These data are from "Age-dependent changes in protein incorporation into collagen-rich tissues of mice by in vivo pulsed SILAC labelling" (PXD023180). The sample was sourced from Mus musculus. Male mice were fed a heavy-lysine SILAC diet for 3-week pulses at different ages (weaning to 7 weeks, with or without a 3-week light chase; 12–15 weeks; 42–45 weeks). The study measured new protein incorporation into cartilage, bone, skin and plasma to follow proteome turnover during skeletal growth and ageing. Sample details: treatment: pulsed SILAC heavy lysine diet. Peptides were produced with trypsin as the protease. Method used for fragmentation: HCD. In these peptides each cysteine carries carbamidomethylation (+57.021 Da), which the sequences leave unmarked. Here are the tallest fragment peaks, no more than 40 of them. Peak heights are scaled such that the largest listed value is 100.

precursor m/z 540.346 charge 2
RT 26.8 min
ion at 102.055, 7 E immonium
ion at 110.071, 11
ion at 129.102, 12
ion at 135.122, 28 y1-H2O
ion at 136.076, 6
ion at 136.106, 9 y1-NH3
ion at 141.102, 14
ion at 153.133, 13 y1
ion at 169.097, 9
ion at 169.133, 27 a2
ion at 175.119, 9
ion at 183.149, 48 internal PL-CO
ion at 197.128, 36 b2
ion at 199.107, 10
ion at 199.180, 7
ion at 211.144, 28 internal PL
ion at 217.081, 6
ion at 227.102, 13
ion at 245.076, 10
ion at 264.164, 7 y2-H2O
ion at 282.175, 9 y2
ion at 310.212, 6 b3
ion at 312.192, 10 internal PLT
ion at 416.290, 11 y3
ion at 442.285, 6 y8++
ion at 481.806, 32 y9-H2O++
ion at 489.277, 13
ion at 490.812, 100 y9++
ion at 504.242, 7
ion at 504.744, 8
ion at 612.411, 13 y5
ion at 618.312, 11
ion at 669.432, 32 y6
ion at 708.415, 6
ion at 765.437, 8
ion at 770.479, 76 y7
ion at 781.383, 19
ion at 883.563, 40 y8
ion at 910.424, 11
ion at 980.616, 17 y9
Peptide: VPLTGPVK[+6.0201]EK[+6.0201]
How sure: 0.99
Alternatives: n/a
Chemical formula: C37[13C]12H86N12O14 | Monoisotopic mass: 1078.6789 Da | Intensity explained: 75% | Cleavages seen: 8 of 9 | From protein: Sarcoplasmic/endoplasmic reticulum calcium ATPase 1 (Atp2a1, Q8R429) | Position in protein: 535-544 | Species: Mus musculus | Neutral mass: 1078.677 Da